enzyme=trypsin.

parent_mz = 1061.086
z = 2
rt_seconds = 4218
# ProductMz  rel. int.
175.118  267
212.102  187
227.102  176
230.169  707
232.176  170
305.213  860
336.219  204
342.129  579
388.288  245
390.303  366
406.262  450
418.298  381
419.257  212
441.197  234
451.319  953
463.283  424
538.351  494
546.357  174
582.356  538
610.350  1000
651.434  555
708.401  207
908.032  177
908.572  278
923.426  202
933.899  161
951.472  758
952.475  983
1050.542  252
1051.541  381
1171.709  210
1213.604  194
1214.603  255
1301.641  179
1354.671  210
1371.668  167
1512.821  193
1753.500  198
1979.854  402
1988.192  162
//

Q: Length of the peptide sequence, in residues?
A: Peptide length = 14 residues.

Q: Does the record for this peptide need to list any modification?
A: Yes, it bears a TMTpro tag on the N-terminus and a TMTpro tag on K14.

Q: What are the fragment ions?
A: PE internal (227.102), tag ion (305.213), PED internal (342.129), b(1) (406.262), PEDV internal (441.197), y(1) (451.319), b(2) (463.283), y(2) (538.351), a(3) (582.356), b(3) (610.350), y(3) (651.434), y(6) (908.572), b(6) (951.472), b(7) (1050.542), b(8) (1213.604), b(8) M+1 (1214.603), b(10) (1371.668)

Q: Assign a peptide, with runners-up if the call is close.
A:
* [TMTpro]-TGFPEDVYSAVLSK[TMTpro] (prob. 99%)

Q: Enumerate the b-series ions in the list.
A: b1, b2, b3, b6, b7, b8 and b10.

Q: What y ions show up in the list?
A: y1, y2, y3 and y6.